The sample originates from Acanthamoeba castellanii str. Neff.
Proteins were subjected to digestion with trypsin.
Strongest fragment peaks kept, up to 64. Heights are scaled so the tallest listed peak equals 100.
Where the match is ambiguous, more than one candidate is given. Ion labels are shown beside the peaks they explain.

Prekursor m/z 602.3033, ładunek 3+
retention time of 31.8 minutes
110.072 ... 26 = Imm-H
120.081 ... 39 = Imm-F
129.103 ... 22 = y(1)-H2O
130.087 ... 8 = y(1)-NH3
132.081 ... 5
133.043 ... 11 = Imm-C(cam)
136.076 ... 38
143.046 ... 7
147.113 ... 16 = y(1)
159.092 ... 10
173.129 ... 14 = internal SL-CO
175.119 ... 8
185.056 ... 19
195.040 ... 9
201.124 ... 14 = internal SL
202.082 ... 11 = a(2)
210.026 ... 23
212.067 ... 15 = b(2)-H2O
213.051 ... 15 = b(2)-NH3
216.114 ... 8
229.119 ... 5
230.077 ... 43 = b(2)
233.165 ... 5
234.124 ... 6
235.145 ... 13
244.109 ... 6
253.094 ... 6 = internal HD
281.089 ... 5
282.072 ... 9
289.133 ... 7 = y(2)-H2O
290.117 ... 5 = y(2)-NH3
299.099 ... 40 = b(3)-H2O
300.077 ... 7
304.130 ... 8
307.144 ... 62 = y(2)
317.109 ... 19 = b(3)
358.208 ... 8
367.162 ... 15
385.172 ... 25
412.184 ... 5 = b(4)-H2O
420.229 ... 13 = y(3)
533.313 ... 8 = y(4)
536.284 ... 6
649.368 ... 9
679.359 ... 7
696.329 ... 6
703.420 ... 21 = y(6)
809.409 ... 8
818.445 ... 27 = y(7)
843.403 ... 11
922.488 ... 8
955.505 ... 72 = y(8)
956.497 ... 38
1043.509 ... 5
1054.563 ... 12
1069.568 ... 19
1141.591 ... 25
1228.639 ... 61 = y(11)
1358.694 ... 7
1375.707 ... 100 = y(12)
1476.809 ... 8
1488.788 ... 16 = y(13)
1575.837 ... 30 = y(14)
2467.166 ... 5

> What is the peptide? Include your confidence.
DNSLFSSVHDGLLIC(cam)K, secure, 99%

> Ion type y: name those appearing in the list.
y1, y2, y3, y4, y6, y7, y8, y11, y12, y13 and y14.

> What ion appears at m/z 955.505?
Peak at m/z 955.505, assigned y(8): the last 8 residues (HDGLLICK), charge 1+.

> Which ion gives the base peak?
m/z 1375.707 is y(12): the last 12 residues (FSSVHDGLLICK), charge 1+.